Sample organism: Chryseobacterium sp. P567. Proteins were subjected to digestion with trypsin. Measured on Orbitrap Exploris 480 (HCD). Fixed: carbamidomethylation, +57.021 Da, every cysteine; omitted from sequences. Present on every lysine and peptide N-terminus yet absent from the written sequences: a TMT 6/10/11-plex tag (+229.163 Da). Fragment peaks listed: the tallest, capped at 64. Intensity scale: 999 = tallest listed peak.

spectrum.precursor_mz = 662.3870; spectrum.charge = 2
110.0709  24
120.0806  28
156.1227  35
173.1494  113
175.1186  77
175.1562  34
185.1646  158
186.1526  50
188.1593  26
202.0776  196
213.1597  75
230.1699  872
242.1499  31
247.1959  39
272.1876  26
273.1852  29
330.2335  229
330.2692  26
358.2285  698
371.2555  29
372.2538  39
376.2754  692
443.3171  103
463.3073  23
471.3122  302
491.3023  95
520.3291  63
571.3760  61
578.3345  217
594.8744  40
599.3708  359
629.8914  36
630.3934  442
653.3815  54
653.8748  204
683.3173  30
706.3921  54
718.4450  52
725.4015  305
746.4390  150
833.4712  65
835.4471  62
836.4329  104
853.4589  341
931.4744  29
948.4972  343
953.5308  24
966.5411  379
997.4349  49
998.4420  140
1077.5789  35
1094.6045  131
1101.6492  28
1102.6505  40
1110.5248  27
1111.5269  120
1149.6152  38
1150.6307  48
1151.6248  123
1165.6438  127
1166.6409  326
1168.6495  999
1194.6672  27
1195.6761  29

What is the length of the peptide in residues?
It has 7 residues.

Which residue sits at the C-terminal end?
Lysine, symbol K.

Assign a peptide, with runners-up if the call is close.
QIQFSDK - 99%

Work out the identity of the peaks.
mz,ion
120.0806,imm(F)
230.1699,intact tag
242.1499,int IQ
330.2335,a1
358.2285,b1
376.2754,y1
443.3171,a2
471.3122,b2
491.3023,y2
571.3760,a3
578.3345,y3
599.3708,b3
653.3815,precursor-H2O^2
653.8748,precursor-NH3^2
718.4450,a4
725.4015,y4
746.4390,b4
833.4712,b5
835.4471,y5-H2O
836.4329,y5-NH3
853.4589,y5
931.4744,b6-NH3
948.4972,b6
966.5411,y6

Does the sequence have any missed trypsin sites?
Zero missed sites.